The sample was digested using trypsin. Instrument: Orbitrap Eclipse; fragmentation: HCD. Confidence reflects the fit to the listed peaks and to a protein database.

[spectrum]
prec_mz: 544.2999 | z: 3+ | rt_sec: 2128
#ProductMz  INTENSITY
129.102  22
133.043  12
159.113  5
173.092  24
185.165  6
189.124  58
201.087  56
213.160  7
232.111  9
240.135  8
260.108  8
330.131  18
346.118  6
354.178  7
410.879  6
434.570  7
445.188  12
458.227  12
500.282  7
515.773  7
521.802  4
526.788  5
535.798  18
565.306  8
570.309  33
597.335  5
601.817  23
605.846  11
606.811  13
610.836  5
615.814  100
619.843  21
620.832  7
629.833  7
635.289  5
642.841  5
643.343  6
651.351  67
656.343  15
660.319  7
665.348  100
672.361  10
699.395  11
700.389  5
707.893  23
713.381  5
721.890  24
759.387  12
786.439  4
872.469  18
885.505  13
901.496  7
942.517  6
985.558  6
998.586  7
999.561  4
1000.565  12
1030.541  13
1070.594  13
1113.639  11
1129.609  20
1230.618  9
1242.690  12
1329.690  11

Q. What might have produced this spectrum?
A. AEEKIKSVGGAC(+57.02)VLVA
Conf.: confident

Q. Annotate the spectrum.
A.
133.043,imm(C(cam))
173.092,a2+
185.165,int VL-CO
189.124,y2+
201.087,b2+
213.160,int VL
232.111,int C(+57.02)V-CO
260.108,int C(+57.02)V
330.131,b3+
346.118,int GGAC(+57.02)
458.227,b4+
500.282,b10++
526.788,b11-H2O++
535.798,b11++
606.811,b12-H2O++
615.814,b12++
656.343,b13-H2O++
665.348,b13++
713.381,b14-NH3++
721.890,b14++
786.439,b7+
885.505,b8+
942.517,b9+
999.561,b10+
1070.594,b11+
1230.618,b12+
1329.690,b13+

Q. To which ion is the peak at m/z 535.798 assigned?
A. The peak at m/z 535.798 is assigned to b11++, which represents the first 11 residues (AEEKIKSVGGA), charge 2+.